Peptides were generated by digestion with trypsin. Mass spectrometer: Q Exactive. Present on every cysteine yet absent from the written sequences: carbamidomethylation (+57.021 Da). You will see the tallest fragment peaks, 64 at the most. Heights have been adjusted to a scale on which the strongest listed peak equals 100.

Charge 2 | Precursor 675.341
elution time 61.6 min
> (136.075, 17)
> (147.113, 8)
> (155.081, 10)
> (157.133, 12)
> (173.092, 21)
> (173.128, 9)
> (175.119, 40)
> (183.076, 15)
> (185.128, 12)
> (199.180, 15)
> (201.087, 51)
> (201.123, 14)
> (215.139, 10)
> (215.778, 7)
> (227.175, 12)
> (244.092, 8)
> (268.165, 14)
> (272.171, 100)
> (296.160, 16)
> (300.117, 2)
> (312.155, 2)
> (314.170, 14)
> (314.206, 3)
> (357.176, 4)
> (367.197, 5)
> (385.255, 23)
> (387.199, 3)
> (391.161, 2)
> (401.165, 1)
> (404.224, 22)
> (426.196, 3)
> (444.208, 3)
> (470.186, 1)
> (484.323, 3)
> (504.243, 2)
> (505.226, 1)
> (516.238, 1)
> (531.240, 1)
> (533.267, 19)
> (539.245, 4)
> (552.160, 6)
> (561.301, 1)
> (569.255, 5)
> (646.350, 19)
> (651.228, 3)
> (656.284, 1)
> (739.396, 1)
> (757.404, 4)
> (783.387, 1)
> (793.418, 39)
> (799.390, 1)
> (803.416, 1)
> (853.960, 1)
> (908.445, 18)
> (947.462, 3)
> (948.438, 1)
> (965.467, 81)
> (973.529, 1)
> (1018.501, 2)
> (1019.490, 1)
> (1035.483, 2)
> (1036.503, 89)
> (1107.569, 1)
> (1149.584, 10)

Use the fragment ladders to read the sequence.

The precursor sits at m/z 675.341 with charge 2+, so the neutral mass is 1348.667 Da.

y ions read from the C-terminal end; the starting point is water plus a proton (19.018):
y1 175.119: +156.101 = R
y 404.224: +229.105 = a gap that fits Q + T (order open)
y 533.267: +129.043 = E
y 646.350: +113.083 = L/I
y 793.418: +147.068 = F
y 908.445: +115.027 = D
y 965.467: +57.022 = G
y 1036.503: +71.036 = A
y 1149.584: +113.081 = L/I
Whole peptide (MH+) minus the last y ion: 200.09 = a gap that fits A + E (order open)

b ladder (N-terminus first), start = proton (1.007):
b2 201.087: +200.080 = a gap that fits A + E (order open)
b3 314.170: +113.083 = L/I

Sequence with mass gaps: (200.080 Da)LAGDFLE(229.105 Da)R. Any L could be I.

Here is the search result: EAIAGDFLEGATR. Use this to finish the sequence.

200.080 Da is EA, whose residues add up to 200.080.
229.105 Da is GAT, whose residues add up to 229.106.
Its calculated mass is 1348.662 Da, and the precursor gives 1348.667.

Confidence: confident
Annotation:
157.133: internal AI-CO
173.092: a2
175.119: y1
183.076: b2-H2O
185.128: internal AI
201.087: b2
244.092: internal AGD
296.160: b3-H2O
314.170: b3
357.176: internal IAGD
367.197: b4-H2O
387.199: y4-NH3
391.161: internal AGDF
404.224: y4
505.226: internal DFLE
516.238: y5-NH3
533.267: y5
539.245: b6-H2O
646.350: y6
793.418: y7
799.390: b8-H2O
908.445: y8
947.462: y9-H2O
948.438: y9-NH3
965.467: y9
1018.501: y10-H2O
1036.503: y10
1149.584: y11